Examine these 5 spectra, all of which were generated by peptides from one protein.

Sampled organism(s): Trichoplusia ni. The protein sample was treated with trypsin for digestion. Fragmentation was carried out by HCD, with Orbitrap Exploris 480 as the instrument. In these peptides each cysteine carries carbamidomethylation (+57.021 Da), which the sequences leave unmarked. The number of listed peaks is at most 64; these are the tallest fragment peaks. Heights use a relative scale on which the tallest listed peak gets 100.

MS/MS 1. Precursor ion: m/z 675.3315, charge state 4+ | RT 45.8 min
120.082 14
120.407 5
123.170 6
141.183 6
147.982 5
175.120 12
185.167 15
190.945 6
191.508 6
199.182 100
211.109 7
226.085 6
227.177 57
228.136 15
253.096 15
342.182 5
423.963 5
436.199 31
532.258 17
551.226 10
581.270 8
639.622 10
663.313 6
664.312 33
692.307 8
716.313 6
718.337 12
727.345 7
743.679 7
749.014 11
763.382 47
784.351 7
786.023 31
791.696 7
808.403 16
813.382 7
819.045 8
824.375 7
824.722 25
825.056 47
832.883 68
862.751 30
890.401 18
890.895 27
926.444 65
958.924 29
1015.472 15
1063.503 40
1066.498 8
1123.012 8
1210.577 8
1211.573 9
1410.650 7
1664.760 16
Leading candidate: ILVQNTLHDPDQNFHYVIDCTR [almost certain, 99%]
Peak identities: immonium F (120.08), y(1) (175.12), a(2) (199.18), b(2) (227.18), int VQ (228.14), int HD (253.10), int VQN (342.18), y(3) (436.20), y(8)++ (532.26), y(4) (551.23), y(15)+++ (639.62), y(5) (664.31), y(11)-NH3++ (718.34), y(18)+++ (749.01), y(6) (763.38), y(12)++ (784.35), y(19)+++ (791.70), b(20)+++ (808.40), y(13)-NH3++ (824.38), y(20)+++ (824.72), y(20)+++ 13C (825.06), y(13)++ (832.88), y(14)++ (890.40), y(14)++ 13C (890.90), y(7) (926.44), y(15)++ (958.92), y(16)++ (1015.47), y(8) (1063.50), y(18)++ (1123.01), y(9) (1210.58), y(9) 13C (1211.57), y(13) (1664.76)

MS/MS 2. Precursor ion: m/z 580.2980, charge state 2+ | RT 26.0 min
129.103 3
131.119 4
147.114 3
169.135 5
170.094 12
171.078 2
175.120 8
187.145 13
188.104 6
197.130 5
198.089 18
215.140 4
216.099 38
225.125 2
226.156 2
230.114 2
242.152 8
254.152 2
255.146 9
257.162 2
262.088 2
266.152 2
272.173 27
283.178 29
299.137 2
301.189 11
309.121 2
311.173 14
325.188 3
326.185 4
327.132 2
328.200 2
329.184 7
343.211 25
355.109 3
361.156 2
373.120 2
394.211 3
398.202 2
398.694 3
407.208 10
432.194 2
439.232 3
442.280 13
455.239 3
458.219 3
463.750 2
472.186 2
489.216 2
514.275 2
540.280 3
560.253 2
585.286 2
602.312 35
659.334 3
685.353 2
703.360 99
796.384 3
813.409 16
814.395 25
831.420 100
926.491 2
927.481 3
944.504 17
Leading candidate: GGTLQTCVAPR [almost certain, 99%]
Peak identities: y(1) (175.12), int TL-CO (187.15), a(3) (188.10), int TL-H2O (197.13), b(3)-H2O (198.09), int TL (215.14), b(3) (216.10), int QT (230.11), int LQ (242.15), y(2)-NH3 (255.15), int TC (262.09), y(2) (272.17), a(4) (301.19), b(4)-H2O (311.17), y(3)-NH3 (326.19), b(4) (329.18), y(3) (343.21), int TCV (361.16), y(7)-H2O++ (407.21), int TCVA (432.19), b(5)-H2O (439.23), y(4) (442.28), y(8)-H2O++ (463.75), int QTCV (489.22), y(9)-H2O++ (514.28), b(6)-H2O (540.28), y(5)-NH3 (585.29), y(5) (602.31), y(6)-H2O (685.35), y(6) (703.36), y(7)-H2O (813.41), y(7)-NH3 (814.40), y(7) (831.42), y(8)-H2O (926.49), y(8)-NH3 (927.48), y(8) (944.50)

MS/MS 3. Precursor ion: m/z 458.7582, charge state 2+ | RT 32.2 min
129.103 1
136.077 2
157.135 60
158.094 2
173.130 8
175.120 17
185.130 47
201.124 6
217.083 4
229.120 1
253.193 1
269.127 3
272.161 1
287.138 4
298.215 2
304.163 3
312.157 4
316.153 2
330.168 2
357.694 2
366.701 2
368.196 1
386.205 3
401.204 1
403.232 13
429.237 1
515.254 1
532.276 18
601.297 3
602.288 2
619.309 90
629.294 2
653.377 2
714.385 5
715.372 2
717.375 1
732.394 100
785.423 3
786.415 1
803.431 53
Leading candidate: LALSEVER [almost certain, 99%]
Peak identities: a(2) (157.14), y(1)-NH3 (158.09), int LS-CO (173.13), y(1) (175.12), b(2) (185.13), int LS (201.12), int SE (217.08), int EV (229.12), int ALS (272.16), y(2)-NH3 (287.14), b(3) (298.22), y(2) (304.16), int LSE-H2O (312.16), int SEV (316.15), int LSE (330.17), y(6)-H2O++ (357.69), y(6)++ (366.70), y(3)-NH3 (386.21), int ALSE (401.20), y(3) (403.23), int LSEV (429.24), y(4)-NH3 (515.25), y(4) (532.28), y(5)-H2O (601.30), y(5)-NH3 (602.29), y(5) (619.31), y(6)-H2O (714.39), y(6)-NH3 (715.37), y(6) (732.39), y(7)-H2O (785.42), y(7) (803.43)

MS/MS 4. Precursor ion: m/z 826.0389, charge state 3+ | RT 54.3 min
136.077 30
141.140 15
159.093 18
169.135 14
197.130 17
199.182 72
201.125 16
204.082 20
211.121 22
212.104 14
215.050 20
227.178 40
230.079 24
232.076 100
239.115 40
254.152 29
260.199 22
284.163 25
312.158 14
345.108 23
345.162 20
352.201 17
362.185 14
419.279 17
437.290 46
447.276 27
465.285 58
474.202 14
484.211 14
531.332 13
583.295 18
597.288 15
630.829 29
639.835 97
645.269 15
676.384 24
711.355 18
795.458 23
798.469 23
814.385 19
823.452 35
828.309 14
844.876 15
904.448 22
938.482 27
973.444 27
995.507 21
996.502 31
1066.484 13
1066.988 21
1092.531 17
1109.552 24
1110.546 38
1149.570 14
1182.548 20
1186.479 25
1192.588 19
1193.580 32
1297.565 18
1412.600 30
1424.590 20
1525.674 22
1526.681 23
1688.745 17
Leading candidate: ACLWGSLYLDDYDEEDRDLK [almost certain, 99%]
Peak identities: immonium Y (136.08), immonium W (159.09), a(2) (204.08), b(2) (232.08), y(2) (260.20), b(3) (345.16), y(4) (531.33), y(13)++ (844.88), y(7) (904.45), y(16)++ (973.44), y(17)++ (1066.48), y(17)++ 13C (1066.99), y(9) (1182.55), y(10) (1297.57), y(11) (1412.60), y(12) (1525.67), y(12) 13C (1526.68), y(13) (1688.75)

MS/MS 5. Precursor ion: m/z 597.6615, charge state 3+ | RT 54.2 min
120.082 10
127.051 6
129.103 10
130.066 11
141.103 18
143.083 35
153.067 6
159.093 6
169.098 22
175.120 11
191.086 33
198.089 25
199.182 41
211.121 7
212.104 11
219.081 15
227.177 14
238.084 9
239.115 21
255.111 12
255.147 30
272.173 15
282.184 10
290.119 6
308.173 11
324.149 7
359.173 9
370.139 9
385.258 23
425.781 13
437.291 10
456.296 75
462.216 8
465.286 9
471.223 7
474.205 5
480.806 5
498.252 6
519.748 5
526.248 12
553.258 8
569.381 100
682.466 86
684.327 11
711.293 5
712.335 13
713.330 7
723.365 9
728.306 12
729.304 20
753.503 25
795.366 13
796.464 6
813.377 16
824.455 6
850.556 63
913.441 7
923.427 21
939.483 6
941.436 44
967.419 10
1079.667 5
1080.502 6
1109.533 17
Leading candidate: SMAVHWTQPALLALPR [almost certain, 99%]
Peak identities: int PA-CO (141.10), immonium W (159.09), int PA (169.10), y(1) (175.12), a(2) (191.09), int LL-CO (199.18), b(2) (219.08), int LL (227.18), y(2)-NH3 (255.15), y(2) (272.17), int PAL (282.18), b(3) (290.12), int AVH (308.17), int HW (324.15), y(3) (385.26), y(8)++ (425.78), y(4) (456.30), b(8)-H2O++ (462.22), b(8)++ (471.22), a(5) (498.25), b(9)++ (519.75), b(5) (526.25), int HWTQ (553.26), y(5) (569.38), y(6) (682.47), b(6) (712.34), y(7) (753.50), b(7)-H2O (795.37), b(7) (813.38), y(8) (850.56), a(8) (913.44), b(8)-H2O (923.43), b(8) (941.44), y(10) (1079.67), b(10) (1109.53)

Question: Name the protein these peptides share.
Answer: E3 ubiquitin-protein ligase (LOC113498820, A0A7E5W2M6).